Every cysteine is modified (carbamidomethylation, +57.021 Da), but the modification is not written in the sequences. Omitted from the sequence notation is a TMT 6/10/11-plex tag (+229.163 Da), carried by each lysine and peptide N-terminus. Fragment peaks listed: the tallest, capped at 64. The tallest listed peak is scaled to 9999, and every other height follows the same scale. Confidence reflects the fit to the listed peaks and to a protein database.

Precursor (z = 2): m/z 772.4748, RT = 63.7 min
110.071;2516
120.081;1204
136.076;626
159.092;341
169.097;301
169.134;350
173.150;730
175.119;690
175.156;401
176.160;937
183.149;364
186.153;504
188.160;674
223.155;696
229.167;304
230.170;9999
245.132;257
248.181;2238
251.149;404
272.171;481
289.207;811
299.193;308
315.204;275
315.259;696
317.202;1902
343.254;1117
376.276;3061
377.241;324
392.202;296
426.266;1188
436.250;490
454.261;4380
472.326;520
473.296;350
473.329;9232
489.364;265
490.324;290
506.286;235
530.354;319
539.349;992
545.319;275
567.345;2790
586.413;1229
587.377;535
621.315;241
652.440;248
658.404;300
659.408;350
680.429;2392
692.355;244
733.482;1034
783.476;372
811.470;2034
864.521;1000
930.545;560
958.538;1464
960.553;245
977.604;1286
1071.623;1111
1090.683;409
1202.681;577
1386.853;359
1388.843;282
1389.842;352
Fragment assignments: 110.071: immonium H | 120.081: immonium F | 223.155: HI-CO internal | 230.170: cleaved tag | 245.132: LM internal | 251.149: HI internal | 289.207: a1+ | 317.202: b1+ | 376.276: y1+ | 392.202: LMF internal | 426.266: a2+ | 436.250: b2-H2O+ | 454.261: b2+ | 473.329: y2+ | 539.349: a3+ | 567.345: b3+ | 586.413: y3+ | 680.429: b4+ | 733.482: y4+ | 783.476: a5+ | 811.470: b5+ | 864.521: y5+ | 930.545: a6+ | 958.538: b6+ | 977.604: y6+ | 1071.623: b7+ | 1090.683: y7+
Interpretation: SHILMFLPK (very high)
Modifications: only the fixed ones | Chemical formula: C68[13C]8H124N14[15N]2O15S | Cleavages seen: 8 of 8 | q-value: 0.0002 | Organism: Oreochromis niloticus | Precursor neutral mass: 1542.935 Da | Residues whose order the peaks leave open: none

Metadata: Organism: Oreochromis niloticus niloticus. Experimental condition: fraction: 10. The digesting enzyme was trypsin. Acquisition: HCD on Q Exactive.